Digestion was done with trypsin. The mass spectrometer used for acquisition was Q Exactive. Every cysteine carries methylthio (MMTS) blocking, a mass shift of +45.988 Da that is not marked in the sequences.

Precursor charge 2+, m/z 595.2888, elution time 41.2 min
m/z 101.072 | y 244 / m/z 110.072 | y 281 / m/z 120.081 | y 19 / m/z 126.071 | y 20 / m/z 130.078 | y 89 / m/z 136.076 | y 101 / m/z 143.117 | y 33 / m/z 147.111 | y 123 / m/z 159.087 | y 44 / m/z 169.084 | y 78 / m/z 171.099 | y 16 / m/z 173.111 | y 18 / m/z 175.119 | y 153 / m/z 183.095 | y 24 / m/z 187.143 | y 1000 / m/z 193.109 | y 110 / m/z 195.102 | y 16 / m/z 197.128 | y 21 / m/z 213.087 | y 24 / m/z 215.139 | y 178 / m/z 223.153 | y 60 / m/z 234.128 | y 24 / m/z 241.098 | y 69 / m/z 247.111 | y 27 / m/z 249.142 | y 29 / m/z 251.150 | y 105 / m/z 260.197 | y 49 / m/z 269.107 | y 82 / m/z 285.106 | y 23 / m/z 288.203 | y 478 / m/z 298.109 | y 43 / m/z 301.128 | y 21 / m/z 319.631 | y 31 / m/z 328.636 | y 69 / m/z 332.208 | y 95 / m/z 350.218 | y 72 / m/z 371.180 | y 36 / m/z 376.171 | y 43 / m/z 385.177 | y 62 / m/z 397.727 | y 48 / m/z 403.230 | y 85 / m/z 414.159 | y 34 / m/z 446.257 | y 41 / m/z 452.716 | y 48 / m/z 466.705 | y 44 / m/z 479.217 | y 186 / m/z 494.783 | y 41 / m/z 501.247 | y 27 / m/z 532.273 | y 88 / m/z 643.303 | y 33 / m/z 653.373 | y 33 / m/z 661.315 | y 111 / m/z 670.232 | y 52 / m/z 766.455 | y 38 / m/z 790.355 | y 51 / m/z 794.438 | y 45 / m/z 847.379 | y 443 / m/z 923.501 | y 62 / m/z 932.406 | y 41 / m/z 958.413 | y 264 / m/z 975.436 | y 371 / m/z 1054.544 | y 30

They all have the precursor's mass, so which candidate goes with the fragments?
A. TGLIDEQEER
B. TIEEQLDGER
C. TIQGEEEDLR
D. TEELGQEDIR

Choice C, TIQGEEEDLR.

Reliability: very strong
Fragment assignments:
* 101.072 = Imm-Q
* 175.119 = y1
* 187.143 = a2
* 197.128 = b2-H2O
* 215.139 = b2
* 288.203 = y2
* 403.230 = y3
* 479.217 = y8-H2O^2+
* 532.273 = y4
* 643.303 = y5-H2O
* 661.315 = y5
* 790.355 = y6
* 847.379 = y7
* 958.413 = y8-NH3
* 975.436 = y8